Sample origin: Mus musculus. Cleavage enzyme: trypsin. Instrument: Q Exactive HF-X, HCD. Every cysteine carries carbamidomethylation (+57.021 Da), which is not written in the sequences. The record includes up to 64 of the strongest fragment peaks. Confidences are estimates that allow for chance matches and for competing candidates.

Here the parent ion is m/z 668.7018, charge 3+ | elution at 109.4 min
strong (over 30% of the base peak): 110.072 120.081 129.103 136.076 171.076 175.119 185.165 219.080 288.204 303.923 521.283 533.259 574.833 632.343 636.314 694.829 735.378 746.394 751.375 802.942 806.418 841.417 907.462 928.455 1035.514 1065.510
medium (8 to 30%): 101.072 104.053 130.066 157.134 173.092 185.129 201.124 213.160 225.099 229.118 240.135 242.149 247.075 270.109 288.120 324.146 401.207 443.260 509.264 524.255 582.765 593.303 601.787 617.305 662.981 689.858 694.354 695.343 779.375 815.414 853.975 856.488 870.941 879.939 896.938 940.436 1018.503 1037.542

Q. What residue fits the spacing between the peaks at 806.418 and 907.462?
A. Gap: 101.044 | Match: threonine (T) | Residue mass: 101.048

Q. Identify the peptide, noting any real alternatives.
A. SNKIVQSVIQTAVDQFAR 0.99

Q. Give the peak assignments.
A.
907.462 y_8
735.378 y_6
120.081 immonium F
806.418 y_7
175.119 y_1
636.314 y_5
1035.514 y_9
521.283 y_4
856.488 b_8
1018.503 y_9-NH3
101.072 immonium Q
509.264 y_9-H2O²⁺
443.260 b_4

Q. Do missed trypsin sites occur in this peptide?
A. 1, namely after K3.